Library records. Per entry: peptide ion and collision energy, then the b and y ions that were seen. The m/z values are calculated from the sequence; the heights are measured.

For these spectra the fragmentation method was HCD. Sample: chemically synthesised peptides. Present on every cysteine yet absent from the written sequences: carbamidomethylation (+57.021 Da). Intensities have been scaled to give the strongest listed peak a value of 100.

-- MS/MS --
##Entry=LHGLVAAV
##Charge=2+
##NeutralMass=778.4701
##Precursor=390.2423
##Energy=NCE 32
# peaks
118.086:100 [y1]
189.123:37 [y2]
251.150:46 [b2]
308.172:72 [b3]
421.256:39 [b4]
520.324:38 [b5]
591.361:54 [b6]
662.398:12 [b7]

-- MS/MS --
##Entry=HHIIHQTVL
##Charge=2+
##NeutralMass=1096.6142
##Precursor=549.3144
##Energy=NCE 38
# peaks
132.102:5 [y1]
231.170:7 [y2]
251.150:30 [b4²⁺]
275.125:100 [b2]
319.680:29 [b5²⁺]
383.709:88 [b6²⁺]
388.209:46 [b3]
434.233:30 [b7²⁺]
501.293:73 [b4]
597.336:10 [y5]
638.352:71 [b5]
710.420:4 [y6]
766.411:8 [b6]
867.458:4 [b7]
960.562:2 [y8]

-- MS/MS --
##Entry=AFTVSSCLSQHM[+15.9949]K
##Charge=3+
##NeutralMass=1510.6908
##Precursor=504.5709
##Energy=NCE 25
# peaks
147.113:1 [y1]
219.113:16 [b2]
294.148:4 [y2]
320.160:4 [b3]
431.207:2 [y3]
460.210:2 [y7²⁺]
503.726:5 [y8²⁺]
547.242:40 [y9²⁺]
559.266:1 [y4]
596.776:28 [y10²⁺]
646.298:6 [y5]
647.300:100 [y11²⁺]
720.834:6 [y12²⁺]
759.382:3 [y6]
919.412:1 [y7]
1006.444:2 [y8]
1093.476:7 [y9]

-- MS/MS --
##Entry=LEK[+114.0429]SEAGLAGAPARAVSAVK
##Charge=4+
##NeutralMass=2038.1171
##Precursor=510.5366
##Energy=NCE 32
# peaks
147.113:14 [y1]
243.134:6 [b2]
246.181:5 [y2]
300.187:2 [y9³⁺]
317.218:1 [y3]
366.552:1 [y12³⁺]
386.695:1 [b6²⁺]
404.250:3 [y4]
415.206:2 [b7²⁺]
449.777:20 [y9²⁺]
471.748:1 [b8²⁺]
485.296:8 [y10²⁺]
513.806:73 [y11²⁺]
549.325:100 [y12²⁺]
572.304:2 [b4]
599.671:3 [y18³⁺]
605.867:10 [y13²⁺]
634.378:19 [y14²⁺]
669.896:6 [y15²⁺]
701.346:4 [b5]
734.418:2 [y16²⁺]
772.384:5 [b6]
777.934:3 [y17²⁺]
829.405:23 [b7]
898.547:7 [y9]
942.489:4 [b8]
969.584:1 [y10]
1026.605:2 [y11]
1097.643:1 [y12]

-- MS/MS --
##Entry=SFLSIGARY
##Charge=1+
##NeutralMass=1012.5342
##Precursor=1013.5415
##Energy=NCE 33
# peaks
235.108:94 [b2]
338.182:16 [y2]
348.192:73 [b3]
409.219:11 [y3]
435.224:100 [b4]
466.241:23 [y4]
548.308:6 [b5]
579.325:24 [y5]
605.329:11 [b6]
666.357:16 [y6]
676.366:6 [b7]
779.441:11 [y7]
832.468:100 [b8]
926.509:8 [y8]

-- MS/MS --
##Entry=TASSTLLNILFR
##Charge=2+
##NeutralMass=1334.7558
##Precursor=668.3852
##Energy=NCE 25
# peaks
173.092:51 [b2]
175.119:12 [y1]
260.124:19 [b3]
322.187:33 [y2]
347.156:4 [b4]
435.271:27 [y3]
448.204:5 [b5]
495.311:4 [y8²⁺]
538.827:3 [y9²⁺]
548.355:12 [y4]
561.288:13 [b6]
582.343:6 [y10²⁺]
617.861:3 [y11²⁺]
662.398:66 [y5]
674.372:5 [b7]
775.482:100 [y6]
788.415:2 [b8]
888.567:52 [y7]
901.499:6 [b9]
989.614:34 [y8]
1014.583:3 [b10]
1076.646:29 [y9]
1161.651:1 [b11]
1163.678:57 [y10]
1234.715:2 [y11]

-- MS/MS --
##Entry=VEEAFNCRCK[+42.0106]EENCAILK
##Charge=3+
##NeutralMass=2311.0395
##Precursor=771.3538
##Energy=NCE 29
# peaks
147.113:18 [y1]
229.118:79 [b2]
260.197:28 [y2]
358.161:20 [b3]
373.281:8 [y3]
429.198:9 [b4]
444.318:4 [y4]
604.349:3 [y5]
718.392:8 [y6]
731.861:11 [y11²⁺]
811.876:16 [y12²⁺]
847.434:10 [y7]
868.897:53 [y13²⁺]
942.432:56 [y14²⁺]
976.477:4 [y8]
977.950:59 [y15²⁺]
1042.472:100 [y16²⁺]
1106.993:35 [y17²⁺]

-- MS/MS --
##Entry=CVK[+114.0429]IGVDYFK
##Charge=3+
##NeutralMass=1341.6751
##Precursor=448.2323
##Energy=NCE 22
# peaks
147.113:7 [y1]
251.626:13 [b3²⁺]
260.106:16 [b2]
286.639:4 [y4²⁺]
308.168:20 [b4²⁺]
336.174:9 [y5²⁺]
336.679:10 [b5²⁺]
364.684:6 [y6²⁺]
386.213:13 [b6²⁺]
421.226:6 [y7²⁺]
443.726:5 [b7²⁺]
457.245:18 [y3]
502.244:24 [b3]
542.295:40 [y8²⁺]
572.271:97 [y4]
591.830:4 [y9²⁺]
615.328:38 [b4]
671.340:26 [y5]
672.350:19 [b5]
728.361:100 [y6]
771.418:2 [b6]
841.445:10 [y7]

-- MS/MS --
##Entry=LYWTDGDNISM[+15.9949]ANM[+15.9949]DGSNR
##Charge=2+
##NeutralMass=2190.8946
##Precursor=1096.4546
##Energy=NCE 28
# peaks
175.119:9 [y1]
277.155:25 [b2]
289.162:4 [y2]
376.194:4 [y3]
433.215:28 [y4]
463.234:20 [b3]
548.242:12 [y5]
564.282:11 [b4]
679.309:11 [b5]
695.278:13 [y6]
757.304:3 [y14²⁺]
809.321:31 [y7]
814.817:3 [y15²⁺]
851.357:7 [b7]
865.341:15 [y16²⁺]
880.358:35 [y8]
958.381:60 [y17²⁺]
965.400:14 [b8]
1027.393:23 [y9]
1039.913:3 [y18²⁺]
1078.484:42 [b9]
1114.425:100 [y10]
1227.509:13 [y11]
1341.552:13 [y12]
1456.579:3 [y13]
1513.601:14 [y14]
1628.628:4 [y15]

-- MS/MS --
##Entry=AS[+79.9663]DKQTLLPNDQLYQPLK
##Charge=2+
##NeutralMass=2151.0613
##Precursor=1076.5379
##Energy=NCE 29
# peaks
147.113:3 [y1]
260.197:3 [y2]
357.250:35 [y3]
485.308:5 [y4]
648.372:8 [y5]
761.456:4 [y6]
889.514:10 [y7]
900.007:4 [y15²⁺]
1004.541:5 [y8]
1215.637:100 [y10]
1328.721:26 [y11]
1441.805:9 [y12]
1542.853:7 [y13]

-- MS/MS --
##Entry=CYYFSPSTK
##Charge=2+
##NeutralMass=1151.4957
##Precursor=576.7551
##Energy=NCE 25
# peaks
147.113:3 [y1]
248.160:2 [y2]
324.101:38 [b2]
415.208:3 [y7²⁺]
432.245:19 [y4]
487.165:22 [b3]
519.277:24 [y5]
634.233:3 [b4]
666.346:43 [y6]
721.265:1 [b5]
829.409:100 [y7]
992.472:8 [y8]

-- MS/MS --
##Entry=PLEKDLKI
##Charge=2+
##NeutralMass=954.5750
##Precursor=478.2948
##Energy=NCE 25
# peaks
132.102:6 [y1]
211.144:18 [b2]
260.197:12 [y2]
340.187:7 [b3]
373.226:1 [y6²⁺]
373.281:33 [y3]
412.747:100 [b7²⁺]
429.768:5 [y7²⁺]
468.282:3 [b4]
488.308:2 [y4]
583.309:41 [b5]
616.403:7 [y5]
696.393:15 [b6]
745.445:35 [y6]
824.488:7 [b7]
858.529:17 [y7]

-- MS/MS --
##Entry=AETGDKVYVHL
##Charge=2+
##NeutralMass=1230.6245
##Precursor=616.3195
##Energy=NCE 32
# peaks
132.102:1 [y1]
201.087:56 [b2]
269.161:100 [y2]
302.135:6 [b3]
368.229:13 [y3]
379.732:3 [y6²⁺]
437.245:5 [y7²⁺]
465.756:10 [y8²⁺]
474.183:6 [b5]
516.280:61 [y9²⁺]
531.293:18 [y4]
550.772:26 [b10²⁺]
580.801:12 [y10²⁺]
602.278:7 [b6]
630.361:11 [y5]
701.346:17 [b7]
758.456:8 [y6]
864.410:17 [b8]
873.483:7 [y7]
930.504:14 [y8]
963.478:38 [b9]
1031.552:19 [y9]

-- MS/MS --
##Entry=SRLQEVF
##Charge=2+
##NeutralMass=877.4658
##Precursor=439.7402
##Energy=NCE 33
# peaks
166.086:41 [y1]
243.145:2 [b4²⁺]
244.140:6 [b2]
265.155:3 [y2]
357.224:4 [b3]
485.283:21 [b4]
614.326:100 [b5]
713.394:18 [b6]